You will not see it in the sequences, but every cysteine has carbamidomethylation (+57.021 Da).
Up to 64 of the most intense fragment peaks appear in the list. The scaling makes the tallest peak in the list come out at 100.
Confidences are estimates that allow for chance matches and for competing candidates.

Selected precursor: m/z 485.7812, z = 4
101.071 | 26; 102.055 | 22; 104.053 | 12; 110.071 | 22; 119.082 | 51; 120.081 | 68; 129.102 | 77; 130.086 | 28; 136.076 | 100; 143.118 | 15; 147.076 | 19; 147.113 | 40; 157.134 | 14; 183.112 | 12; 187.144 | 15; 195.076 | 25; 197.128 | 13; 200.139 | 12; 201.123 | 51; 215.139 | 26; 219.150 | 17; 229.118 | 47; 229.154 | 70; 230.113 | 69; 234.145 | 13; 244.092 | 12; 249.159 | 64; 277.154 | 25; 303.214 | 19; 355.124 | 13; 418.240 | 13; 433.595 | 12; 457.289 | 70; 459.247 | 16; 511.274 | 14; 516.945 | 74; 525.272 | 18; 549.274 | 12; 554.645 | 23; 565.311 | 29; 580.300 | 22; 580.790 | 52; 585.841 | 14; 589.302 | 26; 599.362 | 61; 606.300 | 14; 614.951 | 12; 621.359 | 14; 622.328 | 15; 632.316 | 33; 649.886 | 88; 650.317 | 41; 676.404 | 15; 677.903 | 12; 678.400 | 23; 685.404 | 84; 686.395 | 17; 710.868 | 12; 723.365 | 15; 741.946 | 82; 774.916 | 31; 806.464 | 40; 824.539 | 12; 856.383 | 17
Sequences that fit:
1. TQVELATGQLGLRRAAQK: probable, 90%
PTMs: none; Calculated monoisotopic mass: 1939.0963 Da; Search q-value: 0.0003; From protein: DDB1- and CUL4-associated factor 11 (DCAF11, Q8TEB1); Location: 111-128; Species: Homo sapiens; Measured neutral mass: 1939.096 Da
Ion assignments:
649.89: y12++
685.40: y13++
741.95: y14++
129.10: y1-H2O+
230.11: b2+
599.36: y11++
806.46: y15++
147.11: y1+
130.09: y1-NH3+
101.07: imm. Q
102.06: imm. E
676.40: y13-H2O++
433.60: y12+++

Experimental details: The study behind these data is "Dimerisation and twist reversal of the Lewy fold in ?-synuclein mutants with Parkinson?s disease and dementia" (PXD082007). In terms of species, the sample is from Homo sapiens. Experimental condition: material: brain; extract: sarkosyl-insoluble fraction; method: label-free LC-MS/MS, Q Exactive Plus. The digestion used trypsin. Precursors were fragmented using HCD.